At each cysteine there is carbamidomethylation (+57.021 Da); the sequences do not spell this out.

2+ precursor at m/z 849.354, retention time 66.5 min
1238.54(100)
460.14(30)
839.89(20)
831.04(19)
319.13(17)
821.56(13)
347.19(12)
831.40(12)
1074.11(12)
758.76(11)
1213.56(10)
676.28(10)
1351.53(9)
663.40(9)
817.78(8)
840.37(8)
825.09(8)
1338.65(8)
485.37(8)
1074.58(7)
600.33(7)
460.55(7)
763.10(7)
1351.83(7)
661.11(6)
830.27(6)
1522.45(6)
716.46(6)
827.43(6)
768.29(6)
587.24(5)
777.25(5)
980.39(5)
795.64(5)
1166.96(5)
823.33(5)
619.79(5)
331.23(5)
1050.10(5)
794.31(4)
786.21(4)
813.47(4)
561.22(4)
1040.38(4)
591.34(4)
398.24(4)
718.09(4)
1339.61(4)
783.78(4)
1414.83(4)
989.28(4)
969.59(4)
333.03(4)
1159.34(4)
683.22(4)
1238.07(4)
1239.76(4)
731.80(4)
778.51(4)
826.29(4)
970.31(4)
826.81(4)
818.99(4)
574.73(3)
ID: CWLPTQCTCASEGK
Confidence: strong
Modifications: only the fixed ones
Elemental formula: C69H108N20O24S3
Cleavages seen: 5 of 13
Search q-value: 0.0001
Protein's organism: Prymnesium parvum
Order not shown by the fragments: C1-W2, P4-T5, C7-S11, E12-K14
Interpreted peaks:
1238.54(100) <y11>
460.14(30) <b3>
839.89(20) <?>
831.04(19) <?>
319.13(17) <a2>
821.56(13) <?>
347.19(12) <b2>
831.40(12) <?>
1074.11(12) <?>
758.76(11) <?>
1213.56(10) <?>
676.28(10) <y12 2+>
1351.53(9) <y12>
663.40(9) <?>
817.78(8) <?>
840.37(8) <parent-H2O 2+>
825.09(8) <?>
1338.65(8) <?>
485.37(8) <?>
1074.58(7) <?>
600.33(7) <?>
460.55(7) <?>
763.10(7) <?>
1351.83(7) <?>
661.11(6) <?>
830.27(6) <?>
1522.45(6) <?>
716.46(6) <?>
827.43(6) <?>
768.29(6) <b6-H2O>
587.24(5) <?>
777.25(5) <?>
980.39(5) <?>
795.64(5) <?>
1166.96(5) <?>
823.33(5) <?>
619.79(5) <y11 2+>
331.23(5) <?>
1050.10(5) <?>
794.31(4) <?>
786.21(4) <b6>
813.47(4) <?>
561.22(4) <?>
1040.38(4) <y9>
591.34(4) <?>
398.24(4) <?>
718.09(4) <?>
1339.61(4) <?>
783.78(4) <?>
1414.83(4) <?>
989.28(4) <?>
969.59(4) <?>
333.03(4) <y3>
1159.34(4) <?>
683.22(4) <?>
1238.07(4) <?>
1239.76(4) <?>
731.80(4) <?>
778.51(4) <?>
826.29(4) <?>
970.31(4) <?>
826.81(4) <?>
818.99(4) <?>
574.73(3) <?>

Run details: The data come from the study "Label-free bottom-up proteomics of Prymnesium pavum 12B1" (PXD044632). The sample was sourced from Prymnesium parvum. The proteins were cleaved with trypsin. Measured on Orbitrap Fusion (CID). MS2 resolution: low (0.5 m/z tolerance).